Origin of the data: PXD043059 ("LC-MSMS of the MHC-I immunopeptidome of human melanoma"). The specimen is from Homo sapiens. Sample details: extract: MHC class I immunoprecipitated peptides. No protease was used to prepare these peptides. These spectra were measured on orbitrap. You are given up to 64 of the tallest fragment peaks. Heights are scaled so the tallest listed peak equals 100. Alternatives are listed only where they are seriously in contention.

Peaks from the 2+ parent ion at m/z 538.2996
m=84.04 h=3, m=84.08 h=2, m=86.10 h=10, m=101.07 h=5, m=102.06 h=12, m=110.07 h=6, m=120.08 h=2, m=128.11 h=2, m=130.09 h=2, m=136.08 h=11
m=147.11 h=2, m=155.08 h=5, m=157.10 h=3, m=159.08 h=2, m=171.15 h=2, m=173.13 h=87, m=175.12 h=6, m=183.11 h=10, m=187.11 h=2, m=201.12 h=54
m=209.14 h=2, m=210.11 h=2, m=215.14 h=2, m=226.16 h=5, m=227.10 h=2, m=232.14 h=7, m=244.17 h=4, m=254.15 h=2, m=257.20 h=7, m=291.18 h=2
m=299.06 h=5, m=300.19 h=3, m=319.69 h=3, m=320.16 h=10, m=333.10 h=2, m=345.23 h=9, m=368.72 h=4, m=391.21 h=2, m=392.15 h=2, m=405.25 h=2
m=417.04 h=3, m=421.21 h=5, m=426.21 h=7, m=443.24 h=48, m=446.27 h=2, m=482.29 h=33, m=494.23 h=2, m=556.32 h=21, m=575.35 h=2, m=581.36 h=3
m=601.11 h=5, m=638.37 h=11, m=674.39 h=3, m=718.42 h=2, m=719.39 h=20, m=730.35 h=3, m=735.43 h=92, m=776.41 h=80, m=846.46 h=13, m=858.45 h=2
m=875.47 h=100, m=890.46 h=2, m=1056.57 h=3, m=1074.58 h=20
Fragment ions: 86.10 Imm-L/I | 136.08 Imm-Y | 157.10 internal-VG | 173.13 a2 | 175.12 y1 | 183.11 b2-H2O | 201.12 b2 | 232.14 y2 | 300.19 b3 | 320.16 internal-VGY | 426.21 y4-NH3 | 443.24 y4 | 556.32 y5 | 719.39 y6 | 776.41 y7 | 858.45 y8-NH3 | 875.47 y8
Best hit: TVVGYLPNGR, 0.99
Modifications: none | Formula: C48H78N14O14 | Precursor error: +2.3 ppm | Matched intensity: 61% | Observed mass: 1074.585 Da | Order taken from the database: T1-V2, P7-N8